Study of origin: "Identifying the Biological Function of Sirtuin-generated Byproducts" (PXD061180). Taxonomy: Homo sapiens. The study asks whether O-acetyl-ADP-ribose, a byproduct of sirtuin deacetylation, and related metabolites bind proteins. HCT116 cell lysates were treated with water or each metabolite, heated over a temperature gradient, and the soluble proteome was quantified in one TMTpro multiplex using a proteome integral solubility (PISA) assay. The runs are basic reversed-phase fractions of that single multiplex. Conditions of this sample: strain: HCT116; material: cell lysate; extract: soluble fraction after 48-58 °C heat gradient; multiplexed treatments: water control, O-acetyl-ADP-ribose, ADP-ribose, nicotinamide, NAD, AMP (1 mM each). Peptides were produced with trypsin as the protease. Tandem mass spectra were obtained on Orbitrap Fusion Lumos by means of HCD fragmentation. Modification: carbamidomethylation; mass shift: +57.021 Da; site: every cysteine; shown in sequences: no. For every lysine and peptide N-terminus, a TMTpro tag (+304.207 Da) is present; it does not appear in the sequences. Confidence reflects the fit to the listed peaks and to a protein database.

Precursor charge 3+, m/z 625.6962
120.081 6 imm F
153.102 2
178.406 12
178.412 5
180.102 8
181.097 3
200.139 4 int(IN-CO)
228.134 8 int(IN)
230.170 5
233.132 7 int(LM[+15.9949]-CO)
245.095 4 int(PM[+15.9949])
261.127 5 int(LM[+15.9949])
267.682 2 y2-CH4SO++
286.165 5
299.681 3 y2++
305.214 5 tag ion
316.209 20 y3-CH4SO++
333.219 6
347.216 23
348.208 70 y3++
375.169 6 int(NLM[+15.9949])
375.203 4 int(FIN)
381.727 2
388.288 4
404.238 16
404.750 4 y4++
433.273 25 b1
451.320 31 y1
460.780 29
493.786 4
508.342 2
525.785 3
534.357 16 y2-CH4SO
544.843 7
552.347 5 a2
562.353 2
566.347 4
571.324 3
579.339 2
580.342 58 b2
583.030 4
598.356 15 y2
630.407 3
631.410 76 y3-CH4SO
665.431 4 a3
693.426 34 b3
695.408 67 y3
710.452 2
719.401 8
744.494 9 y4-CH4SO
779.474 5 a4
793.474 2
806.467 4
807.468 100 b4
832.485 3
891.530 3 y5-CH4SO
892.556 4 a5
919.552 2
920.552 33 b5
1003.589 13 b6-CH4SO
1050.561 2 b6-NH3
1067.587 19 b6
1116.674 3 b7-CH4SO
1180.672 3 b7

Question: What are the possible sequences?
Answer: QFINLM[+15.9949]LPM[+15.9949]K
Estimated probability: 99%